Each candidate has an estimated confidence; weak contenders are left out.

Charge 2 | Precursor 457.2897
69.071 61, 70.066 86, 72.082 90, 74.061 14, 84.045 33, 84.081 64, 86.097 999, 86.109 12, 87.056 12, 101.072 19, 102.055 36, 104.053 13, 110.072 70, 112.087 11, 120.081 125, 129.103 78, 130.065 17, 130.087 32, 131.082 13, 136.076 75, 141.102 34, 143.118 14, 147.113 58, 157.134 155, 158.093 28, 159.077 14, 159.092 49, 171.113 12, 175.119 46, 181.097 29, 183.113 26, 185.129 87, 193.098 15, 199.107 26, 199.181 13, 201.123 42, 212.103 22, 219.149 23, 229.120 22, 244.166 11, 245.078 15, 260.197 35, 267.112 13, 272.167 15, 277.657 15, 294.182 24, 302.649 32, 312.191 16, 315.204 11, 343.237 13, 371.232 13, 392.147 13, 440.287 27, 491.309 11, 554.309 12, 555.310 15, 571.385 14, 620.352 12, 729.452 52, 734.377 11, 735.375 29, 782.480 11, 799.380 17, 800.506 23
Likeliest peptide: IASAIPTIK [near certain]
Monoisotopic mass: 912.5644 Da; Error: +0.5 ppm; Matched intensity: 62%; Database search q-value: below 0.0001; From protein: Phosphoglycerate kinase (EmuJ_001043100, A0A068YDR2); Location: 39-47; Protein's organism: Echinococcus multilocularis; Residues whose order the peaks leave open: I1-A2, S3-A4, I5-T7
Peak labels:
147.113  y1
260.197  y2
571.385  y5
729.452  y7
185.129  b2
129.103  y1-18
130.087  y1-17
343.237  y3-18
440.287  y4-18
782.480  y8-18
157.134  a2
244.166  a3
131.082  int. AS-28
159.077  int. AS
171.113  int. PT-28
181.097  int. PT-18
199.107  int. PT
294.182  int. IPT-18
312.191  int. IPT
70.066  imm. P
74.061  imm. T
84.081  imm. K-17
86.097  imm. L/I

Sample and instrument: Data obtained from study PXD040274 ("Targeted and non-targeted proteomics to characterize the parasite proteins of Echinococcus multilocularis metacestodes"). Material from Echinococcus multilocularis was analysed. enzyme=trypsin. Fragmented using HCD.